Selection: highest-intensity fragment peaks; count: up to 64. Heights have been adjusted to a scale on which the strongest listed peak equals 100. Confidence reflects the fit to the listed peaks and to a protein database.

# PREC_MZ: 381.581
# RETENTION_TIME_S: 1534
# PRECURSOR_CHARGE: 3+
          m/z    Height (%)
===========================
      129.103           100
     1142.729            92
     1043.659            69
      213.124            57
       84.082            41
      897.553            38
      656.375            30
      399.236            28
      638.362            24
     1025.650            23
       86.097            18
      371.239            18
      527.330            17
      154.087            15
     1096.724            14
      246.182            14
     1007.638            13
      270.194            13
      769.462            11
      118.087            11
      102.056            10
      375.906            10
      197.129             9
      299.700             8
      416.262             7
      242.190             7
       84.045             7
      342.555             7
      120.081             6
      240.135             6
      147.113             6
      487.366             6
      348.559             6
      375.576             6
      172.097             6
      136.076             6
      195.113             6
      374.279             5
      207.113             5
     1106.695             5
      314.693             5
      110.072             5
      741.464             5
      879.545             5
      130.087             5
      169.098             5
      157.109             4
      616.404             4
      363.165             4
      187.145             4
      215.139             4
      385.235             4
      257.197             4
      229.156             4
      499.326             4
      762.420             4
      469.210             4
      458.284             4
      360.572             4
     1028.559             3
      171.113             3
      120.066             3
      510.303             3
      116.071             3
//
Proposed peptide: RLEKELKKV [near certain, 99%]
PTMs: none | Monoisotopic mass: 1141.7183 Da | Bonds covered: 7 of 8 | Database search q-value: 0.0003 | Species: Homo sapiens | Measured neutral mass: 1141.721 Da | Stretches of unproven order: R1-L2
Labelled peaks:
parent 1142.729
K-NH3 immonium 84.082
b7 897.553
b5 656.375
b3 399.236
b5-H2O 638.362
b8 1025.650
L/I immonium 86.097
a3 371.239
b4 527.330
y2 246.182
b8-H2O 1007.638
b2 270.194
b6 769.462
y1 118.087
E immonium 102.056
parent-NH3^3 375.906
y5-H2O^2 299.700
E-H2O immonium 84.045
y4 487.366
parent-H2O^3 375.576
y3 374.279
a6 741.464
b7-H2O 879.545
y5 616.404
b6^2 385.235
y2-NH3 229.156
int. KELK 499.326
b4-NH3 510.303

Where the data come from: In terms of species, the sample is from Homo sapiens. Experimental condition: extract: MHC class I immunoprecipitated peptides. Protease digestion: not performed. Instrument of acquisition: orbitrap.